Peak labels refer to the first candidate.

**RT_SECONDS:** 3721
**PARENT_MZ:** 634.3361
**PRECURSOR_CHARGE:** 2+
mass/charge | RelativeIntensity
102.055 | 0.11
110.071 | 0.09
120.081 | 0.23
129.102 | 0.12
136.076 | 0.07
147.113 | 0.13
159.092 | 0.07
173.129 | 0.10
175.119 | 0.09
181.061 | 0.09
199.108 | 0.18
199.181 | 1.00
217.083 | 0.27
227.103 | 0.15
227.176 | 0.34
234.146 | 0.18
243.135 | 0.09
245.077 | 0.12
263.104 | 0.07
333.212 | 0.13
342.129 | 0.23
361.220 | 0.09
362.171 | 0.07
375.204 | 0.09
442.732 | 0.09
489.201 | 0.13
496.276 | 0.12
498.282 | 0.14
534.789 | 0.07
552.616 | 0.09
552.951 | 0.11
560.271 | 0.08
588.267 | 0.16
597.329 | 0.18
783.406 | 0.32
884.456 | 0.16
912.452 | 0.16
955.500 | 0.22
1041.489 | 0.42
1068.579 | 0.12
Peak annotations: y1 +K 147.113, y2 +S 234.146, y3 +V 333.212, y4 +Y 496.276, y5 +T 597.329, y6 +W 783.406, y7 +E 912.452, y8 +E 1041.489, b2 +LL 227.176, y1-18 129.102, a2 199.181, LE internal 243.135, E immonium 102.055, Y immonium 136.076, W immonium 159.092
Ranked matches:
1. LLEEWTYVSK: 90%
Mods: none
Precursor error: +6.3 ppm
Intensity explained: 51%
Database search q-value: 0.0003
Taxon: Bos taurus
Neutral mass: 1266.658 Da
Order taken from the database: none
Looks chimeric with: DEPEDFVIATGEVHSVR [z=3] - y1 175.119, b2 245.077, b3 342.129, y3 361.220, y4 498.282, y8 884.456, y9 955.500, y10 1068.579

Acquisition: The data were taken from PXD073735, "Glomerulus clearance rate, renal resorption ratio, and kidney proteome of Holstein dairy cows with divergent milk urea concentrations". The sample material stems from Bos taurus. Recorded for this sample: strain: German Holstein; material: kidney cortex and medulla; medium: total mixed ration, 15% crude protein. Digestion of the proteins employed trypsin. Run on Q Exactive HF.